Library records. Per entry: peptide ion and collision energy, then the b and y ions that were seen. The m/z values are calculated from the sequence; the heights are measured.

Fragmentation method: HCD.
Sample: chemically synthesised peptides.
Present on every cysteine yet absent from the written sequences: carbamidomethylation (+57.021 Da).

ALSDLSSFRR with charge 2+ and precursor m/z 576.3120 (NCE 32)
175.119 26 y1
185.128 22 b2
272.160 4 b3
326.680 4 y5^2+
331.220 2 y2
383.222 100 y6^2+
387.187 9 b4
440.735 4 y7^2+
478.288 1 y3
484.251 19 y8^2+
500.271 2 b5
540.793 10 y9^2+
565.320 4 y4
587.304 1 b6
652.353 8 y5
765.437 4 y6
821.404 1 b8
880.464 3 y7
967.496 9 y8
977.505 11 b9

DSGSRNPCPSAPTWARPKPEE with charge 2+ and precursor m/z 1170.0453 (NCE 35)
347.120 2 b4
374.156 15 y3
503.221 14 b5
599.304 7 y5
617.264 13 b6
714.317 2 b7
755.405 2 y6
813.391 7 y14^2+
826.442 3 y7
861.917 3 y15^2+
870.897 16 b16^2+
874.347 4 b8
983.471 6 b18^2+
996.989 3 y17^2+
1069.016 4 y19^2+
1096.519 18 b20^2+
1112.532 100 y20^2+
1129.469 5 b11
1210.621 9 y10
1465.743 4 y13

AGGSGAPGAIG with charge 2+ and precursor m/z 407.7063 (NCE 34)
129.066 25 b2
186.087 14 b3
189.123 100 y2
273.119 18 b4
330.141 29 b5
401.178 51 b6
414.235 35 y5
498.231 17 b7
555.252 78 b8
626.289 57 b9

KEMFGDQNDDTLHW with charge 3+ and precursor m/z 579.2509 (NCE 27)
205.097 25 y1
258.145 18 b2
278.648 5 y4^2+
342.156 86 y2
354.655 14 b6^2+
389.185 70 b3
393.674 4 y6^2+
418.684 6 b7^2+
450.696 7 y7^2+
455.240 39 y3
475.705 10 b8^2+
514.725 6 y8^2+
533.219 16 b9^2+
536.254 82 b4
556.288 54 y4
572.239 4 y9^2+
593.275 37 b5
600.749 3 y10^2+
641.256 2 b11^2+
671.315 86 y5
674.284 11 y11^2+
708.302 100 b6
786.342 80 y6
836.361 40 b7
900.385 59 y7
950.404 5 b8

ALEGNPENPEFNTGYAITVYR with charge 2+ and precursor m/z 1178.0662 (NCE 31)
175.119 12 y1
185.128 6 b2
338.182 20 y2
437.251 10 y3
485.235 12 b5
538.298 24 y4
651.382 10 y5
722.420 17 y6
765.883 4 y13^2+
942.504 16 y8
1043.552 16 y9
1157.595 26 y10
1304.663 19 y11
1433.706 5 y12
1530.759 100 y13
1644.802 15 y14
1870.897 16 y16

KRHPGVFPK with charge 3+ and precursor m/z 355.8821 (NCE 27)
147.113 17 y1
211.635 17 b3^2+
244.166 32 y2
285.203 8 b2
288.672 8 b5^2+
322.692 100 y6^2+
338.206 18 b6^2+
391.234 13 y3
411.740 70 b7^2+
422.262 29 b3
460.267 14 b8^2+
469.272 16 y8^2+
490.302 7 y4
547.324 27 y5
644.377 12 y6
675.405 7 b6
822.473 11 b7